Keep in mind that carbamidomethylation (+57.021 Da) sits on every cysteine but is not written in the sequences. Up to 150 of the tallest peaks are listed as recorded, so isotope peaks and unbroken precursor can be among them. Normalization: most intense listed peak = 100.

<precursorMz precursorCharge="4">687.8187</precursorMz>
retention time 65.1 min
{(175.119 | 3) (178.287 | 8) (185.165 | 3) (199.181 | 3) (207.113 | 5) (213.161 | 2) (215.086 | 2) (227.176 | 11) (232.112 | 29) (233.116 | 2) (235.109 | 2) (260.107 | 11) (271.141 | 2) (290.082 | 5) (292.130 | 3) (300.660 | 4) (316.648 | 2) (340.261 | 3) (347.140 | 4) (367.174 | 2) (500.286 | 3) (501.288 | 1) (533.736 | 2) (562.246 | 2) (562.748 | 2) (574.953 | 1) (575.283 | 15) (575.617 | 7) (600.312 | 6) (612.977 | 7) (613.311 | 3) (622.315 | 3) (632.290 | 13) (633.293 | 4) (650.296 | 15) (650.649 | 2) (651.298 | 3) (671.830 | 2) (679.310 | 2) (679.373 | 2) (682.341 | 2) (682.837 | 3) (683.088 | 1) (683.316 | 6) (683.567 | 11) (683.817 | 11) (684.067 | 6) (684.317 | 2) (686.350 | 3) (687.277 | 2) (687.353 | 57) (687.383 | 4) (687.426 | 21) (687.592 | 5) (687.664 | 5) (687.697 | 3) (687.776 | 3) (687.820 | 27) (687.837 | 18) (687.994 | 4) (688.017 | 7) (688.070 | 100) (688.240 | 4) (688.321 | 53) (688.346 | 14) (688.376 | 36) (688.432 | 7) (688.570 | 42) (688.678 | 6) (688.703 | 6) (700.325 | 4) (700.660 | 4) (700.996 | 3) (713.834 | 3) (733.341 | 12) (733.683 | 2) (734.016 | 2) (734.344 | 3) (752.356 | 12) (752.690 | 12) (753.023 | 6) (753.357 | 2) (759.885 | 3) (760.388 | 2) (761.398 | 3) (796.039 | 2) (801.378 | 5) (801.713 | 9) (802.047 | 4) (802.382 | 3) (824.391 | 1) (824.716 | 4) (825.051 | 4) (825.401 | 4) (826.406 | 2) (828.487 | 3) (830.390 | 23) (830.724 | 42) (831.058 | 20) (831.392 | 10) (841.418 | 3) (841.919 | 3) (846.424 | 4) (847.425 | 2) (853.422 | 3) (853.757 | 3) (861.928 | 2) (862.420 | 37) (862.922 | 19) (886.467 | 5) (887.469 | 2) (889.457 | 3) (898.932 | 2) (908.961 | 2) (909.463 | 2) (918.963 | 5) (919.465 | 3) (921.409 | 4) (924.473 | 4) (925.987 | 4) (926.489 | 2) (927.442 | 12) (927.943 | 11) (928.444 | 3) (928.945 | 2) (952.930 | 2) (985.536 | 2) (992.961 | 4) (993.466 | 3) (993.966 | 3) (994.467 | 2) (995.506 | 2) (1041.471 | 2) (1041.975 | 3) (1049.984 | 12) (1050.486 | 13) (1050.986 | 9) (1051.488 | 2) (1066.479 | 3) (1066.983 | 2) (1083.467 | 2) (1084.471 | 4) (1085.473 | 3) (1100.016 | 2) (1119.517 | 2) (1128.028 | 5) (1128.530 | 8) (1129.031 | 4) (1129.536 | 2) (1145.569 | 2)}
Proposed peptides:
1) CVSFGVNMGDYHLNHQQGETWLR (0.99)
Mods: only the fixed ones
Molecular formula: C119H174N36O36S2
Error: +4.5 ppm
Protein: UDP-N-acetylmuramoylalanine--D-glutamate ligase (murD, Q8X9Y9)
Position in protein: 228-250
Neutral mass: 2747.246 Da
What each peak is:
175.12: y1
207.11: int(SF-CO)
232.11: a2
233.12: a2 iso1
235.11: int(SF)
260.11: b2
271.14: int(GVN)
292.13: int(SFG)
347.14: b3
632.29: b6-H2O
633.29: b6-H2O iso1
650.30: b6
651.30: b6 iso1
682.84: y11-NH3++
683.32: precursor-H2O++++
683.57: precursor-NH3++++
683.82: precursor-NH3++++ iso1
684.07: precursor-NH3++++ iso2
684.32: precursor-NH3++++ iso3
687.82: precursor++++
700.33: y17+++
700.66: y17+++ iso1
701.00: y17+++ iso2
733.34: y18+++
752.36: y19+++
752.69: y19+++ iso1
753.02: y19+++ iso2
753.36: y19+++ iso3
759.89: y12++
760.39: y12++ iso1
761.40: y6
801.38: y20+++
801.71: y20+++ iso1
802.05: y20+++ iso2
802.38: y20+++ iso3
830.39: y21+++
830.72: y21+++ iso1
831.06: y21+++ iso2
831.39: y21+++ iso3
841.42: y13++
841.92: y13++ iso1
889.46: y7
898.93: y14++
921.41: b16-H2O++
927.44: y15++
927.94: y15++ iso1
928.44: y15++ iso2
928.95: y15++ iso3
992.96: y16++
993.47: y16++ iso1
993.97: y16++ iso2
994.47: y16++ iso3
1041.47: y17-NH3++
1041.98: y17-NH3++ iso1
1049.98: y17++
1050.49: y17++ iso1
1050.99: y17++ iso2
1051.49: y17++ iso3
1119.52: y19-NH3++
1128.03: y19++
1128.53: y19++ iso1
1129.03: y19++ iso2
1129.54: y19++ iso3

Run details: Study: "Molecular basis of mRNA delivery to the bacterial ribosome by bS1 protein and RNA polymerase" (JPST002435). The sample was taken from Escherichia coli. Experimental condition: fraction: peptide SEC fraction 9. The protease here was trypsin. How were the spectra acquired? On Orbitrap Fusion Lumos, using HCD.